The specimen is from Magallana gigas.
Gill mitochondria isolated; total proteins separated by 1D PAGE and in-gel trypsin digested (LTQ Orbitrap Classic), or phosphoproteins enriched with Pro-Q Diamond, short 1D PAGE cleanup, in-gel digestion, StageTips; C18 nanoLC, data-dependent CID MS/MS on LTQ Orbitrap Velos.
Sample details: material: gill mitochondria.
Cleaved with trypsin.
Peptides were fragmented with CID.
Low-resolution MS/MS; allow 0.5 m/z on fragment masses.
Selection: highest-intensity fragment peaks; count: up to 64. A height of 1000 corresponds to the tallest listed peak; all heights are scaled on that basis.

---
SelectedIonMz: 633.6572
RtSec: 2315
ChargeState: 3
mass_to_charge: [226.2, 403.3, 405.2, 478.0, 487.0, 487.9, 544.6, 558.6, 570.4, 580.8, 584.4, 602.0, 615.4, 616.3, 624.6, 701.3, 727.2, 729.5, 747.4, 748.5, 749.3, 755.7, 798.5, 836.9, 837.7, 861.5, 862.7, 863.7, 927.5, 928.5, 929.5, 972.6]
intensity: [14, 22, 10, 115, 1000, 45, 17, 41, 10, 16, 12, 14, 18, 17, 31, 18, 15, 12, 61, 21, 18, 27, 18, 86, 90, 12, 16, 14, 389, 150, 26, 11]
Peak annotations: 403.3: y3, 478.0: y8-H2O++, 487.0: y8++, 558.6: y14+++, 747.4: y6, 748.5: y6 iso1, 755.7: y13++, 836.9: y14++, 927.5: b8, 928.5: b8 iso1, 972.6: y8
Best candidate: ILYGHIDDPKTQDIDR 99%
PTMs: none; Monoisotopic mass: 1897.9534 Da; Bonds covered: 5 of 15; Source protein: Aconitate hydratase, mitochondrial (A0A8W8JSN8); Observed mass: 1897.950 Da; Stretches of unproven order: G4-D8, P9-K10, T11-D13, I14-R16